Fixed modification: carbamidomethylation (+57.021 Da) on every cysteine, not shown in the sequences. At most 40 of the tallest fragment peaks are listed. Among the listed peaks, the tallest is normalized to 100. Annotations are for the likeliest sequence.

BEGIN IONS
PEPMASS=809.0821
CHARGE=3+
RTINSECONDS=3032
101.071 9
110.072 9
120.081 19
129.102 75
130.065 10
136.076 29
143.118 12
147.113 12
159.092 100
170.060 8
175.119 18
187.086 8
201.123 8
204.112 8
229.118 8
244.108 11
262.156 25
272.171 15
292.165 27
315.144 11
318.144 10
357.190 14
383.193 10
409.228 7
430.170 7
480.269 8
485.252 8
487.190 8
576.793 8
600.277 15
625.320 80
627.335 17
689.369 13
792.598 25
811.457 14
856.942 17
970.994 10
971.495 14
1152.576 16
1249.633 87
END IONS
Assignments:
| m/z | ion |
|---|---|
| 175.119 | y1 |
| 272.171 | y2 |
| 409.228 | y3 |
| 480.269 | y4 |
| 627.335 | y5 |
| 811.457 | y7 |
| 1152.576 | y10 |
| 576.793 | y10^2 |
| 1249.633 | y11 |
| 625.320 | y11^2 |
| 689.369 | y12^2 |
| 856.942 | y15^2 |
| 970.994 | y17^2 |
| 357.190 | b3 |
| 485.252 | b4 |
| 600.277 | b5 |
| 143.118 | a2 |
| 201.123 | internal DI-CO |
| 229.118 | internal DI |
| 244.108 | internal GW |
| 292.165 | internal YK |
| 315.144 | internal WQ |
| 430.170 | internal WQD |
| 487.190 | internal GWQD |
| 101.071 | Imm-Q |
| 110.072 | Imm-H |
| 120.081 | Imm-F |
| 136.076 | Imm-Y |
| 159.092 | Imm-W |
| 971.495 | y17^2 isotope |
Likeliest peptide: LGWQDIATYKPPEDALFAHPR, 99%
Bonds covered: 13 of 20

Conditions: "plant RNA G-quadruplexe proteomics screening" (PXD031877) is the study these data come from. Sample species: Arabidopsis thaliana. Sample details: material: 7-day-old seedling lysate. Protein cleavage by trypsin. For these measurements the instrument was Q Exactive HF-X.